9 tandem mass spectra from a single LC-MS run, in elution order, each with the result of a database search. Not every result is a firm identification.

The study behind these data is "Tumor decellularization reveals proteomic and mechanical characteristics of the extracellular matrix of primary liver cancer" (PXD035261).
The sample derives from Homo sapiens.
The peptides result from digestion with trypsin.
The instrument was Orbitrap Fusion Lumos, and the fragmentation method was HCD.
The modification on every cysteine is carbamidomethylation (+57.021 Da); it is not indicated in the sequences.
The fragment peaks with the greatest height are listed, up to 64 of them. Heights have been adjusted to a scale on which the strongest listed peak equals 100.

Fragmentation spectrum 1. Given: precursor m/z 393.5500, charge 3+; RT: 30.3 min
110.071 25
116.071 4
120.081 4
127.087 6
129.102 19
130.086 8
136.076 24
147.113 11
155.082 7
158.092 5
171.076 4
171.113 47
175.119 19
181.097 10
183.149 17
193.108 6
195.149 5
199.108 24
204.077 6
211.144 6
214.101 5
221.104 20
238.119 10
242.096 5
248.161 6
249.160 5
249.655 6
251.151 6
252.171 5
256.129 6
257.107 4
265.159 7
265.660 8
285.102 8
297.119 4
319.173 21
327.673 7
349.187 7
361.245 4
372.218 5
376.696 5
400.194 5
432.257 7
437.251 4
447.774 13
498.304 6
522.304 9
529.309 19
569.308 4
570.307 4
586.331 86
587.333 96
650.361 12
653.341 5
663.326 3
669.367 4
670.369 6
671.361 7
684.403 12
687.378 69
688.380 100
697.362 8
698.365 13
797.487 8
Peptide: M(+15.99)HPLSVHLTK - 0.85 / MH(+15.99)PLSVHLTK - 0.05
These differ only in where the modification sits.
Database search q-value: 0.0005; Measured neutral mass: 1177.628 Da
Peak labels for the leading candidate:
110.071 25 imm(H)
116.071 4 y2-17^2+
120.081 4 ?
127.087 6 ?
129.102 19 y1-18
130.086 8 y1-17
136.076 24 ?
147.113 11 y1
155.082 7 ?
158.092 5 ?
171.076 4 ?
171.113 47 ?
175.119 19 ?
181.097 10 ?
183.149 17 ?
193.108 6 ?
195.149 5 ?
199.108 24 ?
204.077 6 ?
211.144 6 ?
214.101 5 ?
221.104 20 b2-64
238.119 10 ?
242.096 5 ?
248.161 6 y2
249.160 5 ?
249.655 6 y4^2+
251.151 6 ?
252.171 5 ?
256.129 6 ?
257.107 4 a2
265.159 7 ?
265.660 8 ?
285.102 8 b2
297.119 4 ?
319.173 21 ?
327.673 7 ?
349.187 7 ?
361.245 4 y3
372.218 5 p-64^3+
376.696 5 ?
400.194 5 ?
432.257 7 ?
437.251 4 ?
447.774 13 y8^2+
498.304 6 y4
522.304 9 ?
529.309 19 ?
569.308 4 ?
570.307 4 ?
586.331 86 ?
587.333 96 ?
650.361 12 ?
653.341 5 ?
663.326 3 b6-18
669.367 4 ?
670.369 6 ?
671.361 7 ?
684.403 12 y6
687.378 69 ?
688.380 100 ?
697.362 8 ?
698.365 13 ?
797.487 8 y7

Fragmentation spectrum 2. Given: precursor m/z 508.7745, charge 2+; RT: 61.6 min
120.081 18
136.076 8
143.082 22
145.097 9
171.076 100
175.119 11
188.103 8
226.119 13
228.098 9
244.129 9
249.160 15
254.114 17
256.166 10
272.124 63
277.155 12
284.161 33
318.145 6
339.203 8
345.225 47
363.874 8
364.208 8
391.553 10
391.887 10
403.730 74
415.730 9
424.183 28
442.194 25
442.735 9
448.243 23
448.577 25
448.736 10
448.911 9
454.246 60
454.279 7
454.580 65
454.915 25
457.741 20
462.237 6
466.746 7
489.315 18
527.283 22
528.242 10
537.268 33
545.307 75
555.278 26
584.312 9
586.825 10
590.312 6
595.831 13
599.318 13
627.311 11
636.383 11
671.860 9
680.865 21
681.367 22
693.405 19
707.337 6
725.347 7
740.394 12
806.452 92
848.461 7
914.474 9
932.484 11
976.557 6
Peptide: YLIVVTDGH - 0.55 / another sequence or form - 0.45
Measured neutral mass: 1015.534 Da
Peak labels:
120.081 18 ?
136.076 8 imm(Y)
143.082 22 ?
145.097 9 ?
171.076 100 ?
175.119 11 ?
188.103 8 ?
226.119 13 ?
228.098 9 ?
244.129 9 ?
249.160 15 a2
254.114 17 ?
256.166 10 ?
272.124 63 ?
277.155 12 b2
284.161 33 ?
318.145 6 ?
339.203 8 ?
345.225 47 ?
363.874 8 ?
364.208 8 ?
391.553 10 ?
391.887 10 ?
403.730 74 ?
415.730 9 ?
424.183 28 ?
442.194 25 ?
442.735 9 ?
448.243 23 ?
448.577 25 ?
448.736 10 ?
448.911 9 ?
454.246 60 ?
454.279 7 ?
454.580 65 ?
454.915 25 ?
457.741 20 ?
462.237 6 ?
466.746 7 ?
489.315 18 ?
527.283 22 ?
528.242 10 y5
537.268 33 ?
545.307 75 ?
555.278 26 ?
584.312 9 ?
586.825 10 ?
590.312 6 ?
595.831 13 ?
599.318 13 ?
627.311 11 y6
636.383 11 ?
671.860 9 ?
680.865 21 ?
681.367 22 ?
693.405 19 ?
707.337 6 ?
725.347 7 ?
740.394 12 y7
806.452 92 ?
848.461 7 ?
914.474 9 ?
932.484 11 ?
976.557 6 ?

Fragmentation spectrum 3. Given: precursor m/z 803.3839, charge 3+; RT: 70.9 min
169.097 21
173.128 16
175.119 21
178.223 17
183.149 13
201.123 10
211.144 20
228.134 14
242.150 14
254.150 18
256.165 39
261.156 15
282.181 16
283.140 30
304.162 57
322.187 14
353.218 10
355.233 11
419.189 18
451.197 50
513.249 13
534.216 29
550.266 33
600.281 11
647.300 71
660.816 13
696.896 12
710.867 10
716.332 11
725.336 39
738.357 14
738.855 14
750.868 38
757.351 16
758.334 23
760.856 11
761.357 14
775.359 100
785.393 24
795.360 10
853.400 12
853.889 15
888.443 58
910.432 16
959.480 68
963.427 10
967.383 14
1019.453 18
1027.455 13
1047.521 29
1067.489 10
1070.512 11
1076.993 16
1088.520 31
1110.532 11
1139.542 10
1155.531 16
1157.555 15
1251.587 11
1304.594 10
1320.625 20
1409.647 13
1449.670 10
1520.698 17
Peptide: unidentified
Measured neutral mass: 2407.130 Da

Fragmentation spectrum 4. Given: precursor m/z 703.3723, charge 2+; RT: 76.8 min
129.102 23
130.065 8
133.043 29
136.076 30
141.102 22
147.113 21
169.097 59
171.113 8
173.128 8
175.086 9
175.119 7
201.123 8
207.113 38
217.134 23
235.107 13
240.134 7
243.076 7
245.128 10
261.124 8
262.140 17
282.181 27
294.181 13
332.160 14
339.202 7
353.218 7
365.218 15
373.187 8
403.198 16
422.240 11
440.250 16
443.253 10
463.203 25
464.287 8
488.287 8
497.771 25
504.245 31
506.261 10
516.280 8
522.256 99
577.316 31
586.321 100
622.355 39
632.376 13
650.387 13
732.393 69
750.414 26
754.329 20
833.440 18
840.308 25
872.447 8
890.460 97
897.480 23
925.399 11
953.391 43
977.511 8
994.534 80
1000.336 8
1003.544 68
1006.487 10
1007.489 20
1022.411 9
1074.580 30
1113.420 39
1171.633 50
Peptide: AYPAIGTPIP(+15.99)FDK - 0.70 / another sequence or form - 0.30
Measured neutral mass: 1404.730 Da
Peak labels:
129.102 23 y1-18
130.065 8 ?
133.043 29 ?
136.076 30 imm(Y)
141.102 22 int. PA-28
147.113 21 y1
169.097 59 int. PA
171.113 8 int. IG
173.128 8 ?
175.086 9 ?
175.119 7 ?
201.123 8 ?
207.113 38 a2
217.134 23 ?
235.107 13 b2
240.134 7 ?
243.076 7 ?
245.128 10 ?
261.124 8 int. YP
262.140 17 y2
282.181 27 int. PAI
294.181 13 ?
332.160 14 b3
339.202 7 int. PAIG
353.218 7 ?
365.218 15 ?
373.187 8 ?
403.198 16 b4
422.240 11 ?
440.250 16 int. PAIGT
443.253 10 ?
463.203 25 ?
464.287 8 ?
488.287 8 a5
497.771 25 ?
504.245 31 y4-18
506.261 10 ?
516.280 8 b5
522.256 99 y4
577.316 31 y11-18^2+
586.321 100 y11^2+
622.355 39 ?
632.376 13 ?
650.387 13 ?
732.393 69 y6
750.414 26 ?
754.329 20 ?
833.440 18 y7
840.308 25 ?
872.447 8 y8-18
890.460 97 y8
897.480 23 ?
925.399 11 ?
953.391 43 ?
977.511 8 ?
994.534 80 ?
1000.336 8 ?
1003.544 68 y9
1006.487 10 ?
1007.489 20 ?
1022.411 9 ?
1074.580 30 y10
1113.420 39 ?
1171.633 50 y11

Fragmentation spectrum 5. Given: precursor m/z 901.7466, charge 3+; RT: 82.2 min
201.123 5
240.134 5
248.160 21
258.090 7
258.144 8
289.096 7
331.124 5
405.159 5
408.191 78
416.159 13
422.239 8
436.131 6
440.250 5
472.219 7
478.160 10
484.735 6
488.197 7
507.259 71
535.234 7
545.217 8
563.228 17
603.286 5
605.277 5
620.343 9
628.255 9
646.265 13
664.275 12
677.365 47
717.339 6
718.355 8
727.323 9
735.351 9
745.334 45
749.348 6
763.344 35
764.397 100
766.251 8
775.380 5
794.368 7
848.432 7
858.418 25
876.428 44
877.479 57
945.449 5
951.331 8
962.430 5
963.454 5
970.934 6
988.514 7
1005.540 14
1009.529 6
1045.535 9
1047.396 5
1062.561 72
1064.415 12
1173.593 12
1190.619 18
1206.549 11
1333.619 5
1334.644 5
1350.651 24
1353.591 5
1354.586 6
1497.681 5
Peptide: TGPCFTVISN(+0.98)QM(+15.99)CQGQLSGIVCTK - 0.65 / TGPCFTVISNQ(+0.98)M(+15.99)CQGQLSGIVCTK - 0.35
These differ only in where the modification sits.
Measured neutral mass: 2702.218 Da
Peak labels for the leading candidate:
201.123 5 int. TV
240.134 5 int. LSG-18
248.160 21 y2
258.090 7 int. PC
258.144 8 int. LSG
289.096 7 int. CQ
331.124 5 int. SN(+0.98)Q
405.159 5 int. PCF
408.191 78 y3
416.159 13 b4
422.239 8 ?
436.131 6 int. QM(+15.99)C
440.250 5 ?
472.219 7 ?
478.160 10 int. SN(+0.98)QM(+15.99)
484.735 6 ?
488.197 7 ?
507.259 71 y4
535.234 7 a5
545.217 8 b5-18
563.228 17 b5
603.286 5 ?
605.277 5 int. PCFTV
620.343 9 y5
628.255 9 ?
646.265 13 b6-18
664.275 12 b6
677.365 47 y6
717.339 6 ?
718.355 8 int. PCFTVI
727.323 9 ?
735.351 9 a7
745.334 45 b7-18
749.348 6 y13^2+
763.344 35 b7
764.397 100 y7
766.251 8 ?
775.380 5 ?
794.368 7 ?
848.432 7 a8
858.418 25 b8-18
876.428 44 b8
877.479 57 y8
945.449 5 b9-18
951.331 8 ?
962.430 5 y17-17^2+
963.454 5 b9
970.934 6 ?
988.514 7 y9-17
1005.540 14 y9
1009.529 6 ?
1045.535 9 y10-17
1047.396 5 ?
1062.561 72 y10
1064.415 12 ?
1173.593 12 y11-17
1190.619 18 y11
1206.549 11 b11
1333.619 5 y12-17
1334.644 5 ?
1350.651 24 y12
1353.591 5 b12
1354.586 6 b12 iso1
1497.681 5 y13

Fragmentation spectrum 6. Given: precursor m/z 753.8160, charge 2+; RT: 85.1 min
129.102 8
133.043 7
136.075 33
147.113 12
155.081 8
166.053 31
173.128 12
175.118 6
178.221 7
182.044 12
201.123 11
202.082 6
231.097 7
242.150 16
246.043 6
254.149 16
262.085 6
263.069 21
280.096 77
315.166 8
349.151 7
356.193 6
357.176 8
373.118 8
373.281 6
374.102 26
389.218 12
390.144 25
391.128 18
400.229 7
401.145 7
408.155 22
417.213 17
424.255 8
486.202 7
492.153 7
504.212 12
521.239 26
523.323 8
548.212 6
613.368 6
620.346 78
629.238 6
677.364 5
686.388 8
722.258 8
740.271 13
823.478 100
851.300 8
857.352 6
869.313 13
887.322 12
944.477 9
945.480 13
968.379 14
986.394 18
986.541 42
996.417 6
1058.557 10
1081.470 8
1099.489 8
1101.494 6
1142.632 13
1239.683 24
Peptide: EGYCFTEVLQNM(+15.99) - 0.90
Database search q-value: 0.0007; Measured neutral mass: 1505.617 Da
Peak labels:
129.102 8 ?
133.043 7 imm(C(cam))
136.075 33 imm(Y)
147.113 12 ?
155.081 8 ?
166.053 31 y1
173.128 12 ?
175.118 6 ?
178.221 7 ?
182.044 12 ?
201.123 11 ?
202.082 6 ?
231.097 7 ?
242.150 16 ?
246.043 6 ?
254.149 16 ?
262.085 6 y2-18
263.069 21 y2-17
280.096 77 y2
315.166 8 ?
349.151 7 ?
356.193 6 int. LQN
357.176 8 ?
373.118 8 ?
373.281 6 ?
374.102 26 ?
389.218 12 ?
390.144 25 y3-18
391.128 18 y3-17
400.229 7 ?
401.145 7 ?
408.155 22 y3
417.213 17 ?
424.255 8 ?
486.202 7 ?
492.153 7 b4-18
504.212 12 y4-17
521.239 26 y4
523.323 8 ?
548.212 6 ?
613.368 6 ?
620.346 78 ?
629.238 6 ?
677.364 5 ?
686.388 8 ?
722.258 8 ?
740.271 13 b6-18
823.478 100 ?
851.300 8 ?
857.352 6 ?
869.313 13 b7-18
887.322 12 b7
944.477 9 ?
945.480 13 ?
968.379 14 b8-18
986.394 18 b8
986.541 42 ?
996.417 6 ?
1058.557 10 ?
1081.470 8 b9-18
1099.489 8 b9
1101.494 6 ?
1142.632 13 ?
1239.683 24 ?

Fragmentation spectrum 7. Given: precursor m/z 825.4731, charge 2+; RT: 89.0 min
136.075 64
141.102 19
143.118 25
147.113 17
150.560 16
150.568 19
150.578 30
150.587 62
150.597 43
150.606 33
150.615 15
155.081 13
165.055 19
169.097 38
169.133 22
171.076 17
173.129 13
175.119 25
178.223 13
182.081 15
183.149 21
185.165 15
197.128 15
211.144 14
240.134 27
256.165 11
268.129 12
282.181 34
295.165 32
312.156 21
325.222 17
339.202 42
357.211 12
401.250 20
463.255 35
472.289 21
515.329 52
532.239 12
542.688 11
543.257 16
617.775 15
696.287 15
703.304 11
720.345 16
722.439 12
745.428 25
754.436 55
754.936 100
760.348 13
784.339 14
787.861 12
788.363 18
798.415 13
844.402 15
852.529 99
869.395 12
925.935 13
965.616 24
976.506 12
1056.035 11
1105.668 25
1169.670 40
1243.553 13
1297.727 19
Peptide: AAPLQGM(+15.99)LPGLLAP(+15.99)LR - 0.70 / another sequence or form - 0.30
Measured neutral mass: 1648.932 Da
Peak labels:
136.075 64 ?
141.102 19 ?
143.118 25 ?
147.113 17 ?
150.560 16 ?
150.568 19 ?
150.578 30 ?
150.587 62 ?
150.597 43 ?
150.606 33 ?
150.615 15 ?
155.081 13 ?
165.055 19 ?
169.097 38 ?
169.133 22 ?
171.076 17 ?
173.129 13 ?
175.119 25 y1
178.223 13 ?
182.081 15 ?
183.149 21 ?
185.165 15 ?
197.128 15 ?
211.144 14 ?
240.134 27 b3
256.165 11 ?
268.129 12 ?
282.181 34 int. APL
295.165 32 ?
312.156 21 ?
325.222 17 ?
339.202 42 int. PLQ
357.211 12 ?
401.250 20 y3
463.255 35 ?
472.289 21 y4
515.329 52 ?
532.239 12 ?
542.688 11 ?
543.257 16 int. PLQGM(+15.99)
617.775 15 ?
696.287 15 ?
703.304 11 ?
720.345 16 ?
722.439 12 y14-64^2+
745.428 25 ?
754.436 55 y14^2+
754.936 100 y14^2+ iso1
760.348 13 ?
784.339 14 ?
787.861 12 ?
788.363 18 ?
798.415 13 b8
844.402 15 ?
852.529 99 y8
869.395 12 ?
925.935 13 ?
965.616 24 y9
976.506 12 ?
1056.035 11 ?
1105.668 25 y11-64
1169.670 40 y11
1243.553 13 ?
1297.727 19 y12

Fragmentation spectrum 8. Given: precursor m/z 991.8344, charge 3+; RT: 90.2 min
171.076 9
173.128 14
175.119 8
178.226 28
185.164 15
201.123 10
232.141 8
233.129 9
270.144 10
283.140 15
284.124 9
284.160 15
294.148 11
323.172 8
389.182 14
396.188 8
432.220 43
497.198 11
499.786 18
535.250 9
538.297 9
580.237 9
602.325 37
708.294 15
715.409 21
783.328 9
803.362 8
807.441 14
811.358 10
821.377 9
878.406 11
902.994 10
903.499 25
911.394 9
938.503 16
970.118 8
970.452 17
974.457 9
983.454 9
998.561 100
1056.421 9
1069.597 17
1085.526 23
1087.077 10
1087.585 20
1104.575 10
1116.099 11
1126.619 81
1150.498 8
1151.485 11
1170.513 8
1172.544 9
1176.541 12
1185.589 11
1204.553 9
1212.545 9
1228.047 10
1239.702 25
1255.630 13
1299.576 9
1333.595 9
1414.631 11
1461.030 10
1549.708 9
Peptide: GP(+15.99)SGEAGTAGPP(+15.99)GTP(+15.99)GPQGLLGAP(+15.99)GILGLP(+15.99)GSR - 0.35 / another sequence or form - 0.65
Measured neutral mass: 2972.481 Da
Peak labels:
171.076 9 b2
173.128 14 ?
175.119 8 y1
178.226 28 ?
185.164 15 ?
201.123 10 ?
232.141 8 ?
233.129 9 ?
270.144 10 ?
283.140 15 int. GPQ
284.124 9 ?
284.160 15 int. P(+15.99)GI
294.148 11 ?
323.172 8 ?
389.182 14 ?
396.188 8 int. P(+15.99)GPQ
432.220 43 y4
497.198 11 b6-18
499.786 18 y10^2+
535.250 9 ?
538.297 9 ?
580.237 9 ?
602.325 37 y6
708.294 15 ?
715.409 21 y7
783.328 9 b10-18
803.362 8 ?
807.441 14 ?
811.358 10 ?
821.377 9 ?
878.406 11 ?
902.994 10 y19^2+
903.499 25 ?
911.394 9 ?
938.503 16 ?
970.118 8 ?
970.452 17 ?
974.457 9 ?
983.454 9 ?
998.561 100 y10
1056.421 9 ?
1069.597 17 y11
1085.526 23 ?
1087.077 10 y23^2+
1087.585 20 y23^2+ iso1
1104.575 10 ?
1116.099 11 ?
1126.619 81 y12
1150.498 8 ?
1151.485 11 b14-18
1170.513 8 ?
1172.544 9 ?
1176.541 12 ?
1185.589 11 ?
1204.553 9 ?
1212.545 9 ?
1228.047 10 ?
1239.702 25 y13
1255.630 13 ?
1299.576 9 ?
1333.595 9 ?
1414.631 11 ?
1461.030 10 ?
1549.708 9 ?

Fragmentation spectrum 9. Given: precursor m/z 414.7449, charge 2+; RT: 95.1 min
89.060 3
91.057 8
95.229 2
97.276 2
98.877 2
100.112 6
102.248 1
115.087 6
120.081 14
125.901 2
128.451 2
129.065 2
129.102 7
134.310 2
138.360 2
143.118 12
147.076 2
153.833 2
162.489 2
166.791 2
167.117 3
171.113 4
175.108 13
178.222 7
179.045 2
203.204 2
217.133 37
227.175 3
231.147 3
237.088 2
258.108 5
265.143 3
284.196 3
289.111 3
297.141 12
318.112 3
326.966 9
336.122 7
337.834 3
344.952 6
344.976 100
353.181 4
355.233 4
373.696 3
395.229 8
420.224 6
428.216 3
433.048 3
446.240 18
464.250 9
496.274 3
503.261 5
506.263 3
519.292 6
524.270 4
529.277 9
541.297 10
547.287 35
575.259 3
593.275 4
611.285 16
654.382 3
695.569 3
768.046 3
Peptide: GLEQLLVG - 0.35 / another sequence or form - 0.65
Measured neutral mass: 827.475 Da
Peak labels:
89.060 3 ?
91.057 8 ?
95.229 2 ?
97.276 2 ?
98.877 2 ?
100.112 6 ?
102.248 1 ?
115.087 6 ?
120.081 14 ?
125.901 2 ?
128.451 2 ?
129.065 2 ?
129.102 7 ?
134.310 2 ?
138.360 2 ?
143.118 12 a2
147.076 2 ?
153.833 2 ?
162.489 2 ?
166.791 2 ?
167.117 3 ?
171.113 4 b2
175.108 13 y2
178.222 7 ?
179.045 2 ?
203.204 2 ?
217.133 37 ?
227.175 3 ?
231.147 3 ?
237.088 2 ?
258.108 5 ?
265.143 3 ?
284.196 3 ?
289.111 3 ?
297.141 12 ?
318.112 3 ?
326.966 9 ?
336.122 7 ?
337.834 3 ?
344.952 6 ?
344.976 100 ?
353.181 4 ?
355.233 4 ?
373.696 3 ?
395.229 8 ?
420.224 6 ?
428.216 3 b4
433.048 3 ?
446.240 18 ?
464.250 9 ?
496.274 3 ?
503.261 5 ?
506.263 3 ?
519.292 6 ?
524.270 4 b5-17
529.277 9 ?
541.297 10 b5
547.287 35 ?
575.259 3 ?
593.275 4 ?
611.285 16 ?
654.382 3 b6
695.569 3 ?
768.046 3 ?